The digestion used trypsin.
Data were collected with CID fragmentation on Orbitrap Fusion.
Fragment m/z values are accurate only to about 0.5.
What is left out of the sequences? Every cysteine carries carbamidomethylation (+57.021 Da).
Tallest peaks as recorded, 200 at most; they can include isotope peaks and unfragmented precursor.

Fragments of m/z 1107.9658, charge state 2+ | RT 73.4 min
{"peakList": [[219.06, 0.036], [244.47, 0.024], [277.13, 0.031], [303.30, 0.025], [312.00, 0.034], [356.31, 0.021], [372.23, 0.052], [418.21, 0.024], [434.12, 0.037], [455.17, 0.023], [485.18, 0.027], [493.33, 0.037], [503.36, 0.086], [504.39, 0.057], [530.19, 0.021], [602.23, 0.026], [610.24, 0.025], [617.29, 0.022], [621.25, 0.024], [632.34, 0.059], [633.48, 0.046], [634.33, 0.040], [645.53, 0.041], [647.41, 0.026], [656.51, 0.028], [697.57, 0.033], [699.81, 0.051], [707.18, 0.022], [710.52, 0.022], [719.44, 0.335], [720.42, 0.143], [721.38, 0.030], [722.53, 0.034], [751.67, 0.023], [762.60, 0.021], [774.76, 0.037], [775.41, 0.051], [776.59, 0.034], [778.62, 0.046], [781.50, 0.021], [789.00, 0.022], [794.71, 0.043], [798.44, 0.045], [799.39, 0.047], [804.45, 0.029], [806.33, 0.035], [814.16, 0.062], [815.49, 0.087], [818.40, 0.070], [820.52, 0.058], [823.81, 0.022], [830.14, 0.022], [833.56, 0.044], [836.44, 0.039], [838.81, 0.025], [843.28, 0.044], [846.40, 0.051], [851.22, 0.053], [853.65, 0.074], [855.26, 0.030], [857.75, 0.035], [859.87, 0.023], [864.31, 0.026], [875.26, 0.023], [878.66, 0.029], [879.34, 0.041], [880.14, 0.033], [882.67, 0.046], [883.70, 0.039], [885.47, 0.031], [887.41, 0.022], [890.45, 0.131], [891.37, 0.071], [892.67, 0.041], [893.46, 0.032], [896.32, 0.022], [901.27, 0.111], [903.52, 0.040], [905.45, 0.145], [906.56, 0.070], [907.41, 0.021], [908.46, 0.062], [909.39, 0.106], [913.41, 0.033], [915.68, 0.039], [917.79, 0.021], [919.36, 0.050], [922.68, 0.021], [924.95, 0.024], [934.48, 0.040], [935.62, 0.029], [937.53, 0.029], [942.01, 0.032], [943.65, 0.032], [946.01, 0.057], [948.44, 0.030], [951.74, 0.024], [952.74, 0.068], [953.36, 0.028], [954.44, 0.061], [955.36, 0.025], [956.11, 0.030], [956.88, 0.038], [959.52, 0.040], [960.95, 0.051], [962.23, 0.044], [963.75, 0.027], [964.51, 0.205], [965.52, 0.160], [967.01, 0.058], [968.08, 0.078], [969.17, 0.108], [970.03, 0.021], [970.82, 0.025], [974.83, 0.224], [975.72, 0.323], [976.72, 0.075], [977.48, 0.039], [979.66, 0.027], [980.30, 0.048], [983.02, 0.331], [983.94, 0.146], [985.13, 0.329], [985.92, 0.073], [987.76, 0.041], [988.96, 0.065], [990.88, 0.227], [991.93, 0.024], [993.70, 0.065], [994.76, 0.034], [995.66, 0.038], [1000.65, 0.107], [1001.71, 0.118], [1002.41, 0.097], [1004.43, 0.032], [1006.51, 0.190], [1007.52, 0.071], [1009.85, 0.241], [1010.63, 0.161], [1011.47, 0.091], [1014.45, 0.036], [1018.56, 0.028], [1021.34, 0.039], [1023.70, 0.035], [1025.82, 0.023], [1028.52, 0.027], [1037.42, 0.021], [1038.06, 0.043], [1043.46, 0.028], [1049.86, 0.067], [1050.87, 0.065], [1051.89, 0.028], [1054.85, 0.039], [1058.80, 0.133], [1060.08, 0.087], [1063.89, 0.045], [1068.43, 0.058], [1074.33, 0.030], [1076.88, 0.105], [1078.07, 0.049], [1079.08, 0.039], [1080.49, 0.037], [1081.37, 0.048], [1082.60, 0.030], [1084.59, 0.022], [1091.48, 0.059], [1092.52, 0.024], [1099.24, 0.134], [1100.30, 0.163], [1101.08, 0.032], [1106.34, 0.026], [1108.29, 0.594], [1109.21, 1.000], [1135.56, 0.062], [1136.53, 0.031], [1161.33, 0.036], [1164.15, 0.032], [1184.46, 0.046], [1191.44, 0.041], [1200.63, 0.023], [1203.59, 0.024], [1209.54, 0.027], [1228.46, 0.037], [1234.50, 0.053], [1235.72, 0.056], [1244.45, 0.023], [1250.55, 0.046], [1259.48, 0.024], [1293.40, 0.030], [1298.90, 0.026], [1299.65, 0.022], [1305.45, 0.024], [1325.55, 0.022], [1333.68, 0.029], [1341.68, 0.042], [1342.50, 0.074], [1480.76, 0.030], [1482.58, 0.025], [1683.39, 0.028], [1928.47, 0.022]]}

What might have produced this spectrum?
VFGNDSDDDDETSVSESLQR (99%)

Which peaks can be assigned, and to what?
219.06 (a2); 303.30 (y2); 418.21 (b4); 503.36 (y4); 602.23 (b6-18); 632.34 (y5); 707.18 (a7); 719.44 (y6); 720.42 (y6 isotope); 798.44 (y14^2); 818.40 (y7); 887.41 (y8-18); 905.45 (y8); 906.56 (y8 isotope); 948.44 (b9-17); 985.13 (y18^2); 1006.51 (y9); 1007.52 (y9 isotope); 1058.80 (y19^2); 1080.49 (b10); 1099.24 (prec-18^2); 1135.56 (y10); 1136.53 (y10 isotope); 1191.44 (b11-18); 1209.54 (b11); 1250.55 (y11); 1293.40 (b12-17); 1480.76 (y13)